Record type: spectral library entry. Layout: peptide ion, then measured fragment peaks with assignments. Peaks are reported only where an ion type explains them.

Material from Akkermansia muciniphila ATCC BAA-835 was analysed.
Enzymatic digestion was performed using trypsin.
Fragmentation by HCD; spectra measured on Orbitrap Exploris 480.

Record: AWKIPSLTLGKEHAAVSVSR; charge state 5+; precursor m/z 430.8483
110.071 17 imm. H
159.092 37 imm. W
175.119 28 y1
230.130 20 a2
258.124 21 b2
262.151 78 y2
361.223 38 y3
448.250 100 y4
499.303 28 b4
547.314 38 y5
551.313 28 y16(3+)
551.647 46 y16(3+)+i
570.812 48 y11(2+)
618.361 41 y6
627.353 19 y12(2+)
627.853 26 y12(2+)+i
677.879 36 y13(2+)
777.931 18 y15(2+)
826.462 22 y8
Match confidence: 0.99

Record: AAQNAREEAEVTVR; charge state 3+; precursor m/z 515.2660
101.071 15 imm. Q
102.055 7 imm. E
112.087 5 imm. R-17
115.087 36 a2
143.082 21 b2
175.119 26 y1
200.103 5 internal-AQ
375.236 15 y3
474.304 21 y4
544.790 8 y9(2+)
580.307 23 y10(2+)
603.346 11 y5
628.326 4 y11-18(2+)
628.819 5 y11-17(2+)
637.328 80 y11(2+)
674.380 12 y6
692.351 12 y12-18(2+)
692.847 41 y12-17(2+)
701.357 100 y12(2+)
736.874 27 y13(2+)
803.428 4 y7
932.474 5 y8
Match confidence: 0.99

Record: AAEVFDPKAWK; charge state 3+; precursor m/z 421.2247
102.055 18 imm. E
115.087 86 a2
120.081 42 imm. F
129.102 29 y1-18
130.086 11 y1-17
143.082 58 b2
147.113 18 y1
159.091 7 imm. W
173.092 16 internal-AE-28
201.087 29 internal-AE
201.124 51 internal-EV-28
211.108 7 internal-EV-18
219.149 13 internal-VF-28
226.155 20 internal-PK
229.118 15 internal-EV
235.107 8 internal-FD-28
247.143 6 internal-VF
263.103 21 internal-FD
272.125 20 b3
297.191 10 internal-PKA
300.155 6 internal-AEV
315.192 78 y5(2+)
333.192 13 y2
343.198 3 a4
362.171 7 internal-VFD
371.192 3 b4
372.706 3 y6(2+)
404.229 30 y3
446.240 16 y7(2+)
483.272 12 internal-PKAW
495.774 13 y8(2+)
514.311 3 y4-18
532.325 19 y4
551.289 14 y9-18(2+)
595.812 5 y10(2+)
629.377 100 y5
744.404 25 y6
891.472 37 y7
990.542 7 y8
Match confidence: 0.99